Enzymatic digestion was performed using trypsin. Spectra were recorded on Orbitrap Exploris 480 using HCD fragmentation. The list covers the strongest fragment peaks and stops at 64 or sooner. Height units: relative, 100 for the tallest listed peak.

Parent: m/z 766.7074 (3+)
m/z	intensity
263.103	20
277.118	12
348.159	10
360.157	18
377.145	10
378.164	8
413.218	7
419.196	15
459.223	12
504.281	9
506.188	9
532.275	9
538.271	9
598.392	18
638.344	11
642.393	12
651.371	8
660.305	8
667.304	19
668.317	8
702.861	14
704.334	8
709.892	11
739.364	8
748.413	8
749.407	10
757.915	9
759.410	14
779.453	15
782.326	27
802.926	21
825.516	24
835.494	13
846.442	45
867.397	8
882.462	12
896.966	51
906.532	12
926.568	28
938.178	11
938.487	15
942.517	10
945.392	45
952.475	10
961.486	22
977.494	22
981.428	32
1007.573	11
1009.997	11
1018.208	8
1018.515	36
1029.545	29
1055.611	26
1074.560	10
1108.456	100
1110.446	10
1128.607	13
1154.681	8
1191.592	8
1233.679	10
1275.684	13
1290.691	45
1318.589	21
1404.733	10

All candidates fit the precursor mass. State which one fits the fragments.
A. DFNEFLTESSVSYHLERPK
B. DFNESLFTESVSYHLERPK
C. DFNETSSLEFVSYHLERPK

C, DFNETSSLEFVSYHLERPK. Match counts for b and y ions: 12 for A, 11 for B and 18 for C.

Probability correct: 0.99
Fragment assignments: 642.393 (y5); 779.453 (y6); 942.517 (y7); 1029.545 (y8); 1128.607 (y9); 1275.684 (y10); 638.344 (y10++); 1404.733 (y11); 702.861 (y11++); 759.410 (y12++); 802.926 (y13++); 846.442 (y14++); 896.966 (y15++); 961.486 (y16++); 1018.515 (y17++); 263.103 (b2); 377.145 (b3); 506.188 (b4); 952.475 (y16-H2O++); 1009.997 (y17-NH3++)
Likely also present: EFTVETGGLPLAAVK, charge 2, m/z 766.42; its peaks: 277.118 (b2); 378.164 (b3); 598.392 (y6); 825.516 (y9); 926.568 (y10); 1055.611 (y11); 1154.681 (y12)